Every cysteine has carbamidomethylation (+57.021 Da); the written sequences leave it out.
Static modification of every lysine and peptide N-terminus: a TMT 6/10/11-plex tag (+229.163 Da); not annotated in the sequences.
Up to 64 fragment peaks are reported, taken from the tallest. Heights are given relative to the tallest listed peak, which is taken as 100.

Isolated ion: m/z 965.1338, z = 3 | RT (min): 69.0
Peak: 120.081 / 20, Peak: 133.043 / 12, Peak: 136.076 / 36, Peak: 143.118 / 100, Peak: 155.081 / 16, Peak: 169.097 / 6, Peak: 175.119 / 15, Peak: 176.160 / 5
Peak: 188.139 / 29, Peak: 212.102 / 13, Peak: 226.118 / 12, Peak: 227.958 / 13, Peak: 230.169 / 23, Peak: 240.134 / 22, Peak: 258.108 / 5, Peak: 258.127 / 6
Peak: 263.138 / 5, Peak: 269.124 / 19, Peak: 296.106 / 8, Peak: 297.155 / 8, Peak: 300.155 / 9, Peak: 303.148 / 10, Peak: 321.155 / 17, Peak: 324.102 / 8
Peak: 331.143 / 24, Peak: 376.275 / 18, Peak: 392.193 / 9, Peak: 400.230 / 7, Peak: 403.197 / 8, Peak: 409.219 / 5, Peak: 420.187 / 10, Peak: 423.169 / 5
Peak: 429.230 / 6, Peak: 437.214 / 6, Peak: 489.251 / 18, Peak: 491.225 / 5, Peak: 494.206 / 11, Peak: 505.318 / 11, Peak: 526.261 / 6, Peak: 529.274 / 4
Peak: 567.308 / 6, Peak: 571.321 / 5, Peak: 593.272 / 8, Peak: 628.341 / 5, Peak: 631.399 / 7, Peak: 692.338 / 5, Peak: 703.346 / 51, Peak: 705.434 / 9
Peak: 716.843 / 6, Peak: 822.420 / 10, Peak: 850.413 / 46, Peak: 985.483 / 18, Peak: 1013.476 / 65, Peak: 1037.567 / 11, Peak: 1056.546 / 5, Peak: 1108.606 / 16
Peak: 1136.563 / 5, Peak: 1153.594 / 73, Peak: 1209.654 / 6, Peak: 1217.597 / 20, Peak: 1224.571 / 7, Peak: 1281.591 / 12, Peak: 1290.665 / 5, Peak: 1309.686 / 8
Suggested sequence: SGDVDFYPNGPAAGVPGASNVVEAAM(ox)R
How sure: high
Close rivals: nothing close
Chemical formula: C122[13C]4H194N33[15N]O42S; Bonds covered: 10 of 26; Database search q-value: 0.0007; From protein: Vitellogenin-1 (Yp1, P02843); Position in protein: 322-348
Ions assigned:
| m/z | ion |
|---|---|
| 120.081 | imm F |
| 136.076 | imm Y |
| 175.119 | y1 |
| 226.118 | int. GPA |
| 230.169 | tag ion |
| 240.134 | int. PAA |
| 269.124 | int. PNG |
| 297.155 | int. GPAA |
| 300.155 | int. VEA |
| 400.230 | y4-CH4SO |
| 437.214 | int. PNGPA |
| 489.251 | b3 |
| 526.261 | int. PGASNV |
| 529.274 | y5-CH4SO |
| 593.272 | y5 |
| 628.341 | y6-CH4SO |
| 692.338 | y6 |
| 703.346 | b5 |
| 822.420 | a6 |
| 850.413 | b6 |
| 985.483 | a7 |
| 1013.476 | b7 |
| 1056.546 | y11-CH4SO |
| 1153.594 | y12-CH4SO |
| 1217.597 | y12 |
| 1224.571 | b9 |
| 1281.591 | b10 |
| 1309.686 | y14-CH4SO |

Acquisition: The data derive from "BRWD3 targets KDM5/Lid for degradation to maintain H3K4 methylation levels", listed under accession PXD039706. Sample: Drosophila melanogaster. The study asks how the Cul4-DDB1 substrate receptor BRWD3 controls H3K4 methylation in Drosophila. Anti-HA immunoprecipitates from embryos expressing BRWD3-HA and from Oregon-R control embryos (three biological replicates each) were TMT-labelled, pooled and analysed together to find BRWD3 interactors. Experimental condition: material: embryos; time: 18-24 h after egg laying; extract: anti-HA immunoprecipitation; mixed conditions: BRWD3-HA IP and Oregon-R control IP, 3 replicates each. Proteins were subjected to digestion with trypsin. Instrument: Orbitrap Fusion; fragmentation: HCD.